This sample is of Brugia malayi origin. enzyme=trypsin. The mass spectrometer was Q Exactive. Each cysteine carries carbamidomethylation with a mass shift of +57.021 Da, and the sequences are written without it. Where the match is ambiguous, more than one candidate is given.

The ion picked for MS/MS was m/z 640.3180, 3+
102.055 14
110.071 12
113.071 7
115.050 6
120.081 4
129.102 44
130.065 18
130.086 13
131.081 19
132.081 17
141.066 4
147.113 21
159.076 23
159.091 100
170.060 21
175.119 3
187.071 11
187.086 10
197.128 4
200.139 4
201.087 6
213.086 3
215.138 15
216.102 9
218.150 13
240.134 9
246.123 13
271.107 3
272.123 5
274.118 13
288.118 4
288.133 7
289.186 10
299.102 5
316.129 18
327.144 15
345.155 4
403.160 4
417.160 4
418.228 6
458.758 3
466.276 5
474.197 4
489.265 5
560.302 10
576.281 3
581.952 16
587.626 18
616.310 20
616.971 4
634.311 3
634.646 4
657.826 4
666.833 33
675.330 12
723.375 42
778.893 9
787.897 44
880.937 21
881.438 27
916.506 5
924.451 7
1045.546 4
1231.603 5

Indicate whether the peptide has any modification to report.
No reportable modification.

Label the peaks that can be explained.
102.06 imm(E); 129.10 y1-H2O; 130.09 y1-NH3; 131.08 a2; 141.07 b2-H2O; 147.11 y1; 159.08 b2; 159.09 imm(W); 187.07 int(GE); 197.13 int(LT-H2O); 200.14 y2-H2O; 201.09 int(AE); 215.14 int(LT); 218.15 y2; 246.12 int(SW-CO); 272.12 int(AAE); 274.12 int(SW); 288.12 int(TGE); 288.13 int(WE-CO); 289.19 y3; 316.13 int(WE); 327.14 b3-H2O; 345.16 b3; 403.16 int(SWE); 417.16 int(TGEE); 418.23 y4; 458.76 y9++; 474.20 b4; 489.27 y5; 560.30 y6; 587.63 y16+++; 616.31 y12++; 634.31 p-H2O+++; 634.65 p-NH3+++; 657.83 y13-H2O++; 666.83 y13++; 675.33 y7; 723.38 y14++; 778.89 y15-H2O++; 787.90 y15++; 880.94 y16++; 881.44 y16++ iso1; 916.51 y9; 924.45 y17++; 1045.55 y10; 1231.60 y12

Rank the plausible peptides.
ASWELTGEEKLDAAEAAK
Reliability: 0.99